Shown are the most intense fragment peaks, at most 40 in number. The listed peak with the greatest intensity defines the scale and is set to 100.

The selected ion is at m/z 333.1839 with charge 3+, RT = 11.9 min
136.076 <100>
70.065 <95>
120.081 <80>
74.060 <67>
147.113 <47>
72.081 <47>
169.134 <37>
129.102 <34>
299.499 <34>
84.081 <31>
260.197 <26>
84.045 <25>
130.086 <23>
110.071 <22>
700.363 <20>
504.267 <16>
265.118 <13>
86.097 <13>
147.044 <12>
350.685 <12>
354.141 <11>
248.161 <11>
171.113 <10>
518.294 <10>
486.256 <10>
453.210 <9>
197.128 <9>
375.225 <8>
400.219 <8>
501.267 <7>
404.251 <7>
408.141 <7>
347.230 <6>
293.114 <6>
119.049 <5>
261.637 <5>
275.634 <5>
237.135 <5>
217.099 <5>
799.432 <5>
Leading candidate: TPVSEHVTK
Est. probability: 99%
PTMs: none; Calculated monoisotopic mass: 996.5240 Da; Explained intensity: 63%; Cleavages seen: 6 of 8; Protein match: Albumin (Alb, P07724); Residues: 491-499; Taxon: Mus musculus
Fragment assignments:
136.076 <100> "n/a"
70.065 <95> "immonium P"
120.081 <80> "n/a"
74.060 <67> "y1^2+"
147.113 <47> "y1"
72.081 <47> "immonium V"
169.134 <37> "internal PV-CO"
129.102 <34> "y1-H2O"
299.499 <34> "y8^3+"
84.081 <31> "immonium K-NH3"
260.197 <26> "n/a"
84.045 <25> "immonium E-H2O"
130.086 <23> "y1-NH3"
110.071 <22> "immonium H"
700.363 <20> "y6"
504.267 <16> "n/a"
265.118 <13> "n/a"
86.097 <13> "n/a"
147.044 <12> "n/a"
350.685 <12> "y6^2+"
354.141 <11> "internal SEH"
248.161 <11> "y2"
171.113 <10> "a2"
518.294 <10> "n/a"
486.256 <10> "n/a"
453.210 <9> "internal VSEH"
197.128 <9> "internal PV"
375.225 <8> "n/a"
400.219 <8> "y7^2+"
501.267 <7> "n/a"
404.251 <7> "n/a"
408.141 <7> "n/a"
347.230 <6> "y3"
293.114 <6> "n/a"
119.049 <5> "n/a"
261.637 <5> "n/a"
275.634 <5> "n/a"
237.135 <5> "internal HV"
217.099 <5> "n/a"
799.432 <5> "y7"

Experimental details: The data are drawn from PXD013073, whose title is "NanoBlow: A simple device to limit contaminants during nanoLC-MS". Source organism: Mus musculus. Sample details: material: brain tryptic digest; dose: 500 ng peptide injected. Peptides were produced with trypsin as the protease. Measured on Q Exactive (HCD).